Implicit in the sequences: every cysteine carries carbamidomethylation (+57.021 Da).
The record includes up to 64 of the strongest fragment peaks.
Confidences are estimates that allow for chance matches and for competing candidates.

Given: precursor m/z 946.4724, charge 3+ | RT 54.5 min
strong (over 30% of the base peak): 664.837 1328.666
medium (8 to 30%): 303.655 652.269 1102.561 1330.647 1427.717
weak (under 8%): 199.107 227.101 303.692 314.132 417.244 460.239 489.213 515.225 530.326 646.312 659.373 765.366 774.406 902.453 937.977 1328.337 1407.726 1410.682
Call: LSSTAWYLNM[+15.9949]NIVPESLQDEILER
Confidence: very likely, 90%
Molecular formula: C125H197N31O42S
Monoisotopic mass: 2836.3953 Da
Precursor mass error: +0.0 ppm
Explained intensity: 78%
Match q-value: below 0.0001
Annotated peaks: y(3) = 417.244 | y(4) = 530.326 | y(5) = 659.373 | y(6) = 774.406 | y(7) = 902.453 | y(9) = 1102.561 | y(11) = 1328.666 | y(11)++ = 664.837 | y(12) = 1427.717 | b(5) = 460.239 | b(6) = 646.312 | b(12) = 1410.682 | int(PE-CO) = 199.107 | int(PE) = 227.101 | int(PES) = 314.132 | int(LNM[+15.9949]N) = 489.213

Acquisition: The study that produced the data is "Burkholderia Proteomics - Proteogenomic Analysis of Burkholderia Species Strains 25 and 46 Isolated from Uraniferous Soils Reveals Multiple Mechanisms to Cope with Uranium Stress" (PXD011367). The material is from Burkholderia sp. H5.7(2011). Sample details: strain: SRS-46; genome: SAMN08567954; material: cells; treatment: untreated (no uranium); dose: 0 µM uranium; time: 1 day; medium: 4 M medium with 0.04% yeast extract. Proteins were cut into peptides with trypsin. MS used: Q Exactive.